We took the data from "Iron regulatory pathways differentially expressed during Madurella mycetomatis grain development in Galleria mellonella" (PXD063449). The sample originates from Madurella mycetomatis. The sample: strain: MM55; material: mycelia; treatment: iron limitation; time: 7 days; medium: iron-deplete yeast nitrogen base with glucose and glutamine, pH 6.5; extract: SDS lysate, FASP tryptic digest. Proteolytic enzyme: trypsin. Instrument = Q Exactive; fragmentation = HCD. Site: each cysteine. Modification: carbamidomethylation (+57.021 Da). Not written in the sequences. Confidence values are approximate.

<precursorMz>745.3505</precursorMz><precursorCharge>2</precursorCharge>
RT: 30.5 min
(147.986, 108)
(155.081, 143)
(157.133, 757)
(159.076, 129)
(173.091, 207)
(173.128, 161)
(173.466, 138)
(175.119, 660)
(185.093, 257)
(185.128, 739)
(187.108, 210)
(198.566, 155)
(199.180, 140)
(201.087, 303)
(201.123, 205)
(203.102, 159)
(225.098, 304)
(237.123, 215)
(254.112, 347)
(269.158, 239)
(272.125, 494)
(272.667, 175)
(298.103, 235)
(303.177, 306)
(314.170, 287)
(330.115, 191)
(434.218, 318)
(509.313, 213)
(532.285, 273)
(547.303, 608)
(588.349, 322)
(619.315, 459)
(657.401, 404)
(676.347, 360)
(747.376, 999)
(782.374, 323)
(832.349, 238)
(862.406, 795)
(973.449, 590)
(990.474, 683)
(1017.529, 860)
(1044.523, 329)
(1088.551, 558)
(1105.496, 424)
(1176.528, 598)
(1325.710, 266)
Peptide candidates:
#1 LAEADQDAELMQR (0.99)
Mods: none
Molecular formula: C60H100N18O24S
Monoisotopic mass: 1488.6879 Da
Mass error: -0.9 ppm
Explained intensity: 56%
Organism: Madurella mycetomatis
Precursor neutral mass: 1488.686 Da
Annotation: 157.133 -> a2, 173.091 -> int. AE-CO, 175.119 -> y1, 185.128 -> b2, 201.087 -> int. AE, 254.112 -> int. AEA-H2O, 272.125 -> int. AEA, 303.177 -> y2, 314.170 -> b3, 434.218 -> y3, 547.303 -> y4, 676.347 -> y5, 747.376 -> y6, 862.406 -> y7, 973.449 -> y8-NH3, 990.474 -> y8, 1105.496 -> y9, 1176.528 -> y10